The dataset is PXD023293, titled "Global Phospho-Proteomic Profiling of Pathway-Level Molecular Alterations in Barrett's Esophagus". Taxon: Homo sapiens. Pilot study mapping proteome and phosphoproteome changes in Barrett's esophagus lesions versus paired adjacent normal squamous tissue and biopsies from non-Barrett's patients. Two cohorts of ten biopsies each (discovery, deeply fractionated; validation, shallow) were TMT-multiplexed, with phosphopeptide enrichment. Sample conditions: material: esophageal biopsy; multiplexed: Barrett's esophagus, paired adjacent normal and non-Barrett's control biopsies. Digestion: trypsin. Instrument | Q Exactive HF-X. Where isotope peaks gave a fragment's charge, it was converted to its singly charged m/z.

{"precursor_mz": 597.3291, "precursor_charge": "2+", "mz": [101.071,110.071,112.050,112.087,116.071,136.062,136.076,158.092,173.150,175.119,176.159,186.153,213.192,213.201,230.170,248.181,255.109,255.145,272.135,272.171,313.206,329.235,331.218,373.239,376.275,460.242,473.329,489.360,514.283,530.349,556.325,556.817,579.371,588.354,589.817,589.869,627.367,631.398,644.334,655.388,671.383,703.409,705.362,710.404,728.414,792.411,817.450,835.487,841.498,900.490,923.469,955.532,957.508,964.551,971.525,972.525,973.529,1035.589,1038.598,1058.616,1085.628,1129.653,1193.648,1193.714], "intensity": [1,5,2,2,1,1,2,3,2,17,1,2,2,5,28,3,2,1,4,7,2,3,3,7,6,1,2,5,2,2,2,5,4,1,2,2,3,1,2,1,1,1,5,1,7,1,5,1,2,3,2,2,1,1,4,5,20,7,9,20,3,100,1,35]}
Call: (tmt)-M(ox)NSLTLNR
Conf.: 90%
Mods: a TMT 6/10/11-plex tag on the N-terminus and oxidation on M1 | Chemical formula: C46[13C]4H89N14[15N]O16S | Theoretical neutral mass: 1192.6437 Da | Backbone bonds with an ion: 4 of 7 | Species: Homo sapiens | Measured neutral mass: 1192.644 Da | Order not shown by the fragments: S3-T5, L6-N7
Fragment assignments: imm(R-NH3) 112.087 | y1-NH3 158.092 | y1 175.119 | intact tag 230.170 | y2-NH3 272.135 | b3-CH4SO 514.283 | b4-CH4SO 627.367 | y6 703.409 | b5-CH4SO 728.414 | b5 792.411 | y7 817.450 | b6-CH4SO 841.498 | precursor 1193.648